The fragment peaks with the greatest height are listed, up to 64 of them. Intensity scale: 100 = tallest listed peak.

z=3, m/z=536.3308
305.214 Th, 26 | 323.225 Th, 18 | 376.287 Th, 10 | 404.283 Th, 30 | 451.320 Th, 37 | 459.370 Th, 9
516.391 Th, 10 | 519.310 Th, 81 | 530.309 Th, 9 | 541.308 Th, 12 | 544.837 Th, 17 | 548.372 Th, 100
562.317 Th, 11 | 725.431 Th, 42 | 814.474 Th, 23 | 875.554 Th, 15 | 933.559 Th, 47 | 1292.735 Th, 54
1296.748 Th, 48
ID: [+304.2071]-VDGRVVEPK[+304.2071] 99%
Share of listed intensity explained: 58% | Bond coverage: 5 of 8 | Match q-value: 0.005 | Residues the ladder does not order: G3-R4, V5-E7
Fragment assignments:
ion	m/z
intact tag	305.21
a1	376.29
b1	404.28
y1	451.32
b2	519.31
b7^2	530.31
y7^2	544.84
y2	548.37
b5-NH3	814.47
y5	875.55

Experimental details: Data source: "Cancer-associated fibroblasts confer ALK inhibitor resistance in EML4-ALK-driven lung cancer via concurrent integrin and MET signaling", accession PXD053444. Sample from Homo sapiens. Sample details: run type: fraction series; extract: whole proteome (no phospho-enrichment); tmt channels: vehicle (DMSO) or ALK inhibitor (AL1), monoculture or coculture with fibroblasts, 4 replicates each; fraction: 14. Peptides were produced with trypsin as the protease. Note that the instrument was Q Exactive.